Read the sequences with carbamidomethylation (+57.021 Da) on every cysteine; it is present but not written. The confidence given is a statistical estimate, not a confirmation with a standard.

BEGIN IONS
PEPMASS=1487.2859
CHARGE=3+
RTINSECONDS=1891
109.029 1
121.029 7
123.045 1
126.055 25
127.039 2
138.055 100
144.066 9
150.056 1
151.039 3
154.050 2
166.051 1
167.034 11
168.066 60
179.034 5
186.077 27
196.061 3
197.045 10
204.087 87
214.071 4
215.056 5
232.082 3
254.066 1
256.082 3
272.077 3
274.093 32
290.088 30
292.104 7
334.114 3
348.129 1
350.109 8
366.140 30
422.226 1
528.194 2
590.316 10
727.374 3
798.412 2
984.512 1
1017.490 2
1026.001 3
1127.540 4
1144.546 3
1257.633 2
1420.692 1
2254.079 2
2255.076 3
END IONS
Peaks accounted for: 138.055 is HexNAc fragment, 204.087 is HexNAc, 168.066 is HexNAc-2H2O, 274.093 is NeuAc-H2O, 366.140 is HexHexNAc, 186.077 is HexNAc-H2O, 590.316 is y6, 144.066 is HexNAc fragment, 292.104 is NeuAc, 1127.540 is Y1²⁺, 2255.076 is Y1 M+1, 1026.001 is Y0²⁺, 1144.546 is y11, 727.374 is y7, 798.412 is y8, 528.194 is Hex2HexNAc, 2254.079 is Y1, 1257.633 is y12, 422.226 is y4, 984.512 is y10, 1420.692 is y13
Best candidate: SSLN[+2407.8518]QTYICSVAHPASSTK isolated at M+1 90%
Modified residues: an N-glycan of composition HexNAc5Hex5NeuAc2 on N4
Theoretical neutral mass: 4457.8308 Da
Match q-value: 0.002
Observed mass: 4458.836 Da (M+1 peak)
Stretches of unproven order: S1-T6, S10-V11, P14-A15, S16-K19

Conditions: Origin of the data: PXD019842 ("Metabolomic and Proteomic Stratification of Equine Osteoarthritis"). The analysed material came from Equus caballus. Sample details: material: synovial fluid; extract: native (no depletion). Proteolysis: trypsin. Tandem mass spectra were obtained on Q Exactive.